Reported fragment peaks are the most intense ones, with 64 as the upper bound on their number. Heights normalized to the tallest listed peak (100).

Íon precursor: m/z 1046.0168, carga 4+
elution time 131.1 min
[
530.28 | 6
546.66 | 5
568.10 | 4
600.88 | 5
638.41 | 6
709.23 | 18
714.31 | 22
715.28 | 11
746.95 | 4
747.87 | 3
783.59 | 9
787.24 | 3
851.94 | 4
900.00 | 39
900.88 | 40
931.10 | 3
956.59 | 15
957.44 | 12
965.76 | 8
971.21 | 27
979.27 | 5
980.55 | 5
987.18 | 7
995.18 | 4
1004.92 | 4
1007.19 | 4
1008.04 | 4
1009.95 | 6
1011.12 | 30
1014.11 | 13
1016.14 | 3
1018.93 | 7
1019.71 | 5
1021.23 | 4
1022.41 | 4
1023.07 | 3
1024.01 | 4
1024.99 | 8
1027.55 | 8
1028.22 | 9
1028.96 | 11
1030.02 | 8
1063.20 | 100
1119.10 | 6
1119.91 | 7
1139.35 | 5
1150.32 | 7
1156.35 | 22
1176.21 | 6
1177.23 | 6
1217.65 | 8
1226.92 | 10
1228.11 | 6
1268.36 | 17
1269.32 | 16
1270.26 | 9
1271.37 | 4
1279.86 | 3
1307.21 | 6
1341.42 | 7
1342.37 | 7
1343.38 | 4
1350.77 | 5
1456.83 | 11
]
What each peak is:
| m/z | ion |
|---|---|
| 900.00 | y13++ |
| 956.59 | y14++ +I |
| 1014.11 | y15++ +D |
| 1119.10 | y17++ +LP |
| 1176.21 | y18++ +N |
| 530.28 | b2 +(+229.16)-WN |
| 714.31 | b4 +PS |
| 1268.36 | b9 |
| 715.28 | b4 iso1 |
| 1269.32 | b9 iso1 |
Ranked matches:
1. (+229.16)-WNPSPPAC(+57.02)EPNSC(+47.98)INLPDIPHASWETYPRPTK(+229.16) 35%
Observed mass: 4180.038 Da

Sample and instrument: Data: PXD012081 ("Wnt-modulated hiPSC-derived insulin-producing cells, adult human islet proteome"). In terms of species, the sample is from Homo sapiens. Sample conditions: run type: fraction series; material: hiPSC-derived pancreatic endocrine cells and adult pancreatic islets (mixed in TMT pool); extract: basic pH reversed-phase peptide fraction. The digest was prepared with trypsin. Acquired on Orbitrap Fusion with CID. Fragment m/z values are accurate only to about 0.5.